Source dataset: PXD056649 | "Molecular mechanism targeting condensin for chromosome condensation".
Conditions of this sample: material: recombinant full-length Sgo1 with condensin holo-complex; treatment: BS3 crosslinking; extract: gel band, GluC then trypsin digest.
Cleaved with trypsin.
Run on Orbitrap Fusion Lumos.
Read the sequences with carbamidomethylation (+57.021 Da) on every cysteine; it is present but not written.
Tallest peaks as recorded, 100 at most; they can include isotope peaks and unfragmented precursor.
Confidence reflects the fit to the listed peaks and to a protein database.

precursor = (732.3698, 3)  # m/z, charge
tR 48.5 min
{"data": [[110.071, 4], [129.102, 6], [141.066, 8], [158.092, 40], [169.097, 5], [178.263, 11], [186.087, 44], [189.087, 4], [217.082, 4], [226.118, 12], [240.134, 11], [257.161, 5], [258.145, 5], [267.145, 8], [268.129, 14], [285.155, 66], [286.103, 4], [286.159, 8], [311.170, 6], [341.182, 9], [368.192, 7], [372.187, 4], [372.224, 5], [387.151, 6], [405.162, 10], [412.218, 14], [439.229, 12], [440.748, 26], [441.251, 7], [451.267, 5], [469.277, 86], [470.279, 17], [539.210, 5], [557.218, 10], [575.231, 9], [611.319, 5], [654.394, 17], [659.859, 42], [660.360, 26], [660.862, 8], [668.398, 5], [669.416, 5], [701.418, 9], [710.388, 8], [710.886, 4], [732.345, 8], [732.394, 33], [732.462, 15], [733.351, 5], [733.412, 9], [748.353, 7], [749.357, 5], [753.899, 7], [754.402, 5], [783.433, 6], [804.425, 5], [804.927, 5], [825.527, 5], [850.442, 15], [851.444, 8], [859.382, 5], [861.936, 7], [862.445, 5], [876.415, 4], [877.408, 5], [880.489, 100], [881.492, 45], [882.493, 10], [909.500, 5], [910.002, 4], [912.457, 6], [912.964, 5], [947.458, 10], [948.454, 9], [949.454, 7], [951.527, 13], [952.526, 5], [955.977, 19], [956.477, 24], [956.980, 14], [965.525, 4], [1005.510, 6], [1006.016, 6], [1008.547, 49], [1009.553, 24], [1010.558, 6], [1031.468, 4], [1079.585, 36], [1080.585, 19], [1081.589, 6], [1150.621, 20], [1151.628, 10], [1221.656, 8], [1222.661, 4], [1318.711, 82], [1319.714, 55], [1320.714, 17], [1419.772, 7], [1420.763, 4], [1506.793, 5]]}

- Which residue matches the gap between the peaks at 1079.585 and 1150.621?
  Peak-to-peak difference 71.036; matches alanine (A), residue mass 71.037.

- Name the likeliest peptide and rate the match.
  NAVSTDTSTPAAAGAPEGKPPQK
Chance of being right: 99%

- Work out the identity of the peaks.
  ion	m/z
y1-H2O+	129.102
a2+	158.092
int. PA	169.097
b2+	186.087
int. ST	189.087
int. TD	217.082
int. PQ	226.118
int. PAA	240.134
a3+	257.161
y2-NH3+	258.145
b3-H2O+	267.145
b3-NH3+	268.129
b3+	285.155
b3+ isotope	286.159
int. PAAA	311.170
int. TPAA	341.182
int. PAAAG	368.192
b4+	372.187
y3+	372.224
int. STDT	405.162
int. PEGK	412.218
int. PAAAGA	439.229
y8++	440.748
y8++ isotope	441.251
y4-H2O+	451.267
y4+	469.277
y4+ isotope	470.279
y6+	654.394
y14++	659.859
y14++ isotope	660.360
y14++ 2nd isotope	660.862
y15++	710.388
y15++ isotope	710.886
y16++	753.899
y16++ isotope	754.402
y7+	783.433
y17++	804.425
y17++ isotope	804.927
b9-H2O+	859.382
y18++	861.936
y18++ isotope	862.445
y8+	880.489
y8+ isotope	881.492
y8+ 2nd isotope	882.493
y20-NH3++	947.458
y9+	951.527
y9+ isotope	952.526
y20++	955.977
y20++ isotope	956.477
y20++ 2nd isotope	956.980
y21++	1005.510
y21++ isotope	1006.016
y10+	1008.547
y10+ isotope	1009.553
y10+ 2nd isotope	1010.558
y11+	1079.585
y11+ isotope	1080.585
y11+ 2nd isotope	1081.589
y12+	1150.621
y12+ isotope	1151.628
y13+	1221.656
y13+ isotope	1222.661
y14+	1318.711
y14+ isotope	1319.714
y14+ 2nd isotope	1320.714
y16+	1506.793

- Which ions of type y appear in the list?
  y3, y4, y6, y7, y8, y9, y10, y11, y12, y13, y14, y15, y16, y17, y18, y20 and y21.